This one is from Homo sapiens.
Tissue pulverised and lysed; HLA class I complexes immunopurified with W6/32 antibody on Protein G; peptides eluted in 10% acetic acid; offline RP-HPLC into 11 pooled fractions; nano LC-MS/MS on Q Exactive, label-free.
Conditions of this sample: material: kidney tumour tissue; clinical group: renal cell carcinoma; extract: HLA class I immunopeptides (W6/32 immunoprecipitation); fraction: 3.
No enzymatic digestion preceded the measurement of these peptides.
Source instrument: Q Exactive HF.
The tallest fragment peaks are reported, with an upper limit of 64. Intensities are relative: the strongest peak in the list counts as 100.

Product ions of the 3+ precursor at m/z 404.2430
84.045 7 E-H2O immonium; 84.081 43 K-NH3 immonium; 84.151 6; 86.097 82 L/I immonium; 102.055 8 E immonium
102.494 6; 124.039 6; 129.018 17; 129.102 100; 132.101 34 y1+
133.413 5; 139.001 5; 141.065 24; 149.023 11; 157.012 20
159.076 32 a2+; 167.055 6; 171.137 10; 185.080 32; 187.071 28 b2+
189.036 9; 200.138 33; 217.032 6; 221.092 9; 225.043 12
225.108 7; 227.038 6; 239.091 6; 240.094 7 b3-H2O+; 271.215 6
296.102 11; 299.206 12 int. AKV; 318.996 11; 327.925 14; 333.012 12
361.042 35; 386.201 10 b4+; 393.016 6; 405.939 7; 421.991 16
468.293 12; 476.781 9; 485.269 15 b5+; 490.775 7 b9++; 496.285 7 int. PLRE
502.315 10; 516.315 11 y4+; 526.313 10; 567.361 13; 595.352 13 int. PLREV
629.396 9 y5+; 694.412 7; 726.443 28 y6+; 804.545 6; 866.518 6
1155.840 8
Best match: GEAKVPLREVL
Estimated confidence: confident
Close rivals: nothing close
PTMs: none; Formula: C54H95N15O16; Theoretical neutral mass: 1209.7081 Da; Bonds covered: 7 of 10; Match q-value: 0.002; Taxon: Homo sapiens; Order not fixed by the main ion series: G1-E2, A3-K4, R8-E9